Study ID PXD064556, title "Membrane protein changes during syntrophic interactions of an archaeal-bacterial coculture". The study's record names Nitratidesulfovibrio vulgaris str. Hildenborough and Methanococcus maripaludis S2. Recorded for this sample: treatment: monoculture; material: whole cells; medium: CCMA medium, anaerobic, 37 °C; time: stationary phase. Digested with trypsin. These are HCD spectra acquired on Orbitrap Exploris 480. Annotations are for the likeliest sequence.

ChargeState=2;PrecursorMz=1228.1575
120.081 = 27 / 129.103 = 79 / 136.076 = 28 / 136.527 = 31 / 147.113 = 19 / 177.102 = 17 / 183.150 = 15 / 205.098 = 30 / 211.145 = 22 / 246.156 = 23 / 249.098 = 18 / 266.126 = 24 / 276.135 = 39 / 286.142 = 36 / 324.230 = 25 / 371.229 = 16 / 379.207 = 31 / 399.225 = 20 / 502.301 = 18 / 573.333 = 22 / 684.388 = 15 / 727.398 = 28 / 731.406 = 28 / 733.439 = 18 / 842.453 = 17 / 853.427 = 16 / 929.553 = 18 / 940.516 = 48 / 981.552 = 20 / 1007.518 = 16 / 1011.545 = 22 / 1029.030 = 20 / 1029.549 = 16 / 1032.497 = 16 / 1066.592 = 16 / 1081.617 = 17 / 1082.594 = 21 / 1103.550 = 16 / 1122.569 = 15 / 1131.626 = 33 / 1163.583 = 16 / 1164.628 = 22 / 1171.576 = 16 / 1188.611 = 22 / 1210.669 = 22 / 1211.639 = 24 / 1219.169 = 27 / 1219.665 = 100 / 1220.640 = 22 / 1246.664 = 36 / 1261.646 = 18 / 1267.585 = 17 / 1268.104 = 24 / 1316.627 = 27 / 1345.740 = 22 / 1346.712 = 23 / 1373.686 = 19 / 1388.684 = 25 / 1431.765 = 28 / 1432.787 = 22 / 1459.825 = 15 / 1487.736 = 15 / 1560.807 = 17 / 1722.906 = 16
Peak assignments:
y2 +AR	246.16
y10	1131.63
y11 +D	1246.66
y12 +V	1345.74
y18^2	1029.03
b3 +GDL	286.14
b4 +I	399.23
a4	371.23
imm Y	136.08
Ranked matches:
1. GDLIYANYSLVDEIVSTIKDAR, probability 90%
Elemental formula: C109H175N27O37; Monoisotopic mass: 2454.2642 Da; Precursor error: +14.7 ppm; Explained intensity: 15%; Backbone bonds with an ion: 6 of 21; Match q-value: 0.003; Source protein: Archaeal Rqc2 homolog aRqcH (rqcH, Q6LYG3); Observed mass: 2454.300 Da; Residues whose order the peaks leave open: G1-L3, Y5-L10, E13-D20, A21-R22